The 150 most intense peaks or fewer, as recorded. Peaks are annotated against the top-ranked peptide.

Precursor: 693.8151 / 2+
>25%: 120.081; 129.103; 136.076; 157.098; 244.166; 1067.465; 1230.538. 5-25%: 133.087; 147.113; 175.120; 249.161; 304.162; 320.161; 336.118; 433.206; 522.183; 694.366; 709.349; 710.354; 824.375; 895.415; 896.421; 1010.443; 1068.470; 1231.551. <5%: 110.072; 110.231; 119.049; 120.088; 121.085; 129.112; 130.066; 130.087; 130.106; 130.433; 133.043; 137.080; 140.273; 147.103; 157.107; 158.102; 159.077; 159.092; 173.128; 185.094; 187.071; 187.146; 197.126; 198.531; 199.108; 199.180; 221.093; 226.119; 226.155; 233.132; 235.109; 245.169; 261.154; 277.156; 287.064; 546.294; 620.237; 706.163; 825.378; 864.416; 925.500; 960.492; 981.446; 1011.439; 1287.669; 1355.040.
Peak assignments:
* 129.103 = a1
* 136.076 = imm(Y)
* 137.080 = imm(Y) isotope
* 157.098 = b1
* 157.107 = y1-H2O
* 158.102 = b1 isotope
* 159.077 = internal DA-CO
* 175.120 = y1
* 187.071 = internal DA
* 221.093 = internal YG
* 249.161 = internal YL-CO
* 277.156 = internal YL
* 304.162 = y2
* 320.161 = b2
* 336.118 = internal YGD
* 433.206 = y3
* 546.294 = y4
* 709.349 = y5
* 710.354 = y5 isotope
* 824.375 = y6
* 825.378 = y6 isotope
* 895.415 = y7
* 896.421 = y7 isotope
* 1010.443 = y8
* 1011.439 = y8 isotope
* 1067.465 = y9
* 1068.470 = y9 isotope
* 1230.538 = y10
* 1231.551 = y10 isotope
ID: [Carbamyl]-LYGDADYLEER - firm, 99%
Modified residues: carbamylation on the N-terminus | Theoretical neutral mass: 1385.6099 Da | Precursor mass error: +4.1 ppm | Bonds covered: 10 of 10 | Protein: CTP synthase 1 (CTPS1, P17812) | Residues: 467-477 | Stretches of unproven order: none

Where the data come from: The sample was obtained from Homo sapiens. Sample details: strain: HEK293T; material: cells; method: Q Exactive, data-dependent MS/MS. The peptides result from digestion with trypsin. Fragmented using HCD.